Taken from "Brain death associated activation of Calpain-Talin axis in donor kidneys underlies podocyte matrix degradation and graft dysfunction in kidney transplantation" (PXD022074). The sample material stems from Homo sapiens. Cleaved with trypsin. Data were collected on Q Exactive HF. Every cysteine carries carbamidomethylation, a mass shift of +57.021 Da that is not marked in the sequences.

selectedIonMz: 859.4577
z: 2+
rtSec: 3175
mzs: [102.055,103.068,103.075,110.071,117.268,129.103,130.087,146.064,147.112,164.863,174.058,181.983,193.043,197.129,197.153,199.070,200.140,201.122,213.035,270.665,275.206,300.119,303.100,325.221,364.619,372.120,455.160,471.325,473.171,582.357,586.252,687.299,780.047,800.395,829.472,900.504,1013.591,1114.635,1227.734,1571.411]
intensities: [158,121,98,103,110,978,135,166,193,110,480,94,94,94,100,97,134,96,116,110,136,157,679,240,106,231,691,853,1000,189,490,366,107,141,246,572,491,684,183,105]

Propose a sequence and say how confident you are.
[+42.0106]-MESTLTLATEQPVKK
Posterior probability: 99%

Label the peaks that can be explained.
- 147.112: y1
- 275.206: y2
- 471.325: y4
- 829.472: y7
- 900.504: y8
- 1013.591: y9
- 1114.635: y10
- 1227.734: y11
- 174.058: b1
- 303.100: b2
- 129.103: y1-H2O
- 130.087: y1-NH3
- 582.357: y5-NH3
- 372.120: b3-H2O
- 473.171: b4-H2O
- 586.252: b5-H2O
- 687.299: b6-H2O
- 146.064: a1
- 325.221: internal PVK
- 102.055: imm. E

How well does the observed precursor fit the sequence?
The theoretical value, m/z 859.4557, yields a relative error of +2.4 ppm.

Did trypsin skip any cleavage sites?
1 in total, after K14.

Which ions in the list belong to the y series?
y1, y2, y4, y7, y8, y9, y10 and y11.